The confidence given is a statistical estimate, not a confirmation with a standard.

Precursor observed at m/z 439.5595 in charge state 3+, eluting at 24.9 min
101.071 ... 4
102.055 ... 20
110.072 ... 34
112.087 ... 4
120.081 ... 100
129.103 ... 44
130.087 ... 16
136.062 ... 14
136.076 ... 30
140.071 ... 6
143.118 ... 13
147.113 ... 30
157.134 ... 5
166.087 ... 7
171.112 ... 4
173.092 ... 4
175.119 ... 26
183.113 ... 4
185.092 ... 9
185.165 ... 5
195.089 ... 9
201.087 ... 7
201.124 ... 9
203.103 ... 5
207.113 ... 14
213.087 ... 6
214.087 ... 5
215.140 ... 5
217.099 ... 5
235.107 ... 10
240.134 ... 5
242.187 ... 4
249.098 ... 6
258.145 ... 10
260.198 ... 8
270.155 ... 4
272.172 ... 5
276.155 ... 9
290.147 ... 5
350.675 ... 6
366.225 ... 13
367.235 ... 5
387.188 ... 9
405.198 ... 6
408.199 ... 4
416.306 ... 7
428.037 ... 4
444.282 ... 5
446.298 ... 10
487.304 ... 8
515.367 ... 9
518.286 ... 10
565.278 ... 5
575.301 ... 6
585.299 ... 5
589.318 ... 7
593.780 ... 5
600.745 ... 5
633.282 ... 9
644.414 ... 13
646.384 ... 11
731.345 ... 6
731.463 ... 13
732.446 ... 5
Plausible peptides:
* IQHGEYALEEK [99%]
Modifications: none; Calculated mass: 1315.6408 Da; Explained intensity: 35%; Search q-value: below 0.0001; From protein: Rho guanine nucleotide exchange factor 33 (Arhgef33, Q8BW86); Neutral mass: 1315.657 Da; Order not fixed by the main ion series: I1-E5
Annotation: imm. Q (101.071), imm. E (102.055), imm. H (110.072), y1-H2O (129.103), y1-NH3 (130.087), imm. Y (136.076), y1 (147.113), y3^2+ (203.103), y2-H2O (258.145), y2 (276.155), y3-H2O (387.188), y3 (405.198), y4 (518.286), b5 (565.278), y5 (589.318), y10-NH3^2+ (593.780)

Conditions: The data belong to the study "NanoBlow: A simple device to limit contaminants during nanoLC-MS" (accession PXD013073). Sample species: Mus musculus. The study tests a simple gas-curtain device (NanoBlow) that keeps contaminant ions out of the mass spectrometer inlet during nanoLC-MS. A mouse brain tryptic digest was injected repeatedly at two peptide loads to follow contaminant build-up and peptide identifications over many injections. The proteins had been digested by trypsin. The mass spectrometer used was Q Exactive, with HCD as the fragmentation method.